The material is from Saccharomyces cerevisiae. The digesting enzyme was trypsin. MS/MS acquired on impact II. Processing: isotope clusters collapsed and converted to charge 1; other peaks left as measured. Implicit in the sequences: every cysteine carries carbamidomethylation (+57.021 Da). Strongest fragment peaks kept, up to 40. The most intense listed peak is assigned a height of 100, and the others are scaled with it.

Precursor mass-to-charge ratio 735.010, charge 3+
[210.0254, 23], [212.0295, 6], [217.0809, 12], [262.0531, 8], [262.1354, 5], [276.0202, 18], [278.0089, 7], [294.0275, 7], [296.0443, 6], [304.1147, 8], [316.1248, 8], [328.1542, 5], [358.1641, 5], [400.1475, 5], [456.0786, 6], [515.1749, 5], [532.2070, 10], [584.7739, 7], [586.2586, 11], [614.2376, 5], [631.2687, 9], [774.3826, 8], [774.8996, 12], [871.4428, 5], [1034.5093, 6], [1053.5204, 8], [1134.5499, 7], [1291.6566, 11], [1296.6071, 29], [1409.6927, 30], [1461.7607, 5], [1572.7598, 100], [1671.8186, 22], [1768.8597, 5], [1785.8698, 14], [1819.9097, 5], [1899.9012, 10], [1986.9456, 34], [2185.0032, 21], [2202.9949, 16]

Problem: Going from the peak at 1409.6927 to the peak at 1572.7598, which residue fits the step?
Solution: The spacing comes out at 163.0671. That corresponds to tyrosine (Y), residue mass 163.0633.

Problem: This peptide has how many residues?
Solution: The peptide is 19 residues long.

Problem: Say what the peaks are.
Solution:
mz,ion
217.0809,b2
262.1354,y2
304.1147,b3
316.1248,SNN internal
400.1475,b4-H2O
515.1749,b5-NH3
532.2070,b5
584.7739,y10++
614.2376,b6-NH3
631.2687,b6
1053.5204,y9
1296.6071,y11
1409.6927,y12
1572.7598,y13
1671.8186,y14
1768.8597,y15-NH3
1785.8698,y15
1899.9012,y16
1986.9456,y17

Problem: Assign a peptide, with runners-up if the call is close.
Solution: SESNNVYLQDSSFKDNLDK
Confidence in the match: 0.99

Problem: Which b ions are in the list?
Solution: b2, b3, b5 and b6.

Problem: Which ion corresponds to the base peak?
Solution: The identity of the m/z 1572.7598 peak is y13: the last 13 residues (YLQDSSFKDNLDK), charge 1+.

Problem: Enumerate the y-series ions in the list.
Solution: y2, y9, y10, y11, y12, y13, y14, y15, y16 and y17.